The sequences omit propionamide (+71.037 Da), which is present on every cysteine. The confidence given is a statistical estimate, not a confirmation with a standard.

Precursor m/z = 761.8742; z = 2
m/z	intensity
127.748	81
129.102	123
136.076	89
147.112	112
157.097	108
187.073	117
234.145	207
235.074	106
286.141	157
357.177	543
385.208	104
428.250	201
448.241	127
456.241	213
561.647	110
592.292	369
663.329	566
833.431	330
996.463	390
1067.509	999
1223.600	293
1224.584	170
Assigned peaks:
| m/z | ion |
|---|---|
| 129.102 | y1-H2O |
| 147.112 | y1 |
| 157.097 | int. GV |
| 187.073 | b2 |
| 234.145 | y2 |
| 235.074 | int. AM[+31.9898] |
| 286.141 | int. DIG |
| 357.177 | b4 |
| 385.208 | int. DIGV |
| 428.250 | a5 |
| 448.241 | y4 |
| 456.241 | b5 |
| 592.292 | y6 |
| 663.329 | y7 |
| 833.431 | y9 |
| 996.463 | y10 |
| 1067.509 | y11 |
| 1223.600 | y13 |
Match: ADIGVAM[+31.9898]GIAGSDVSK
Confidence in the match: good
Backbone bonds with an ion: 11 of 15; Observed mass: 1521.734 Da; Order not fixed by the main ion series: A1-D2, G8-I9, G11-S12, D13-V14

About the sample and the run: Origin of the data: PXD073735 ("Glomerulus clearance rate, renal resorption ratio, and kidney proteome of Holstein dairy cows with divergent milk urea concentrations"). The biological source of the sample is Bos taurus. Conditions of this sample: strain: German Holstein; material: kidney cortex and medulla; medium: total mixed ration, 15% crude protein. Proteins were cut into peptides with trypsin. Spectra were acquired on Q Exactive HF.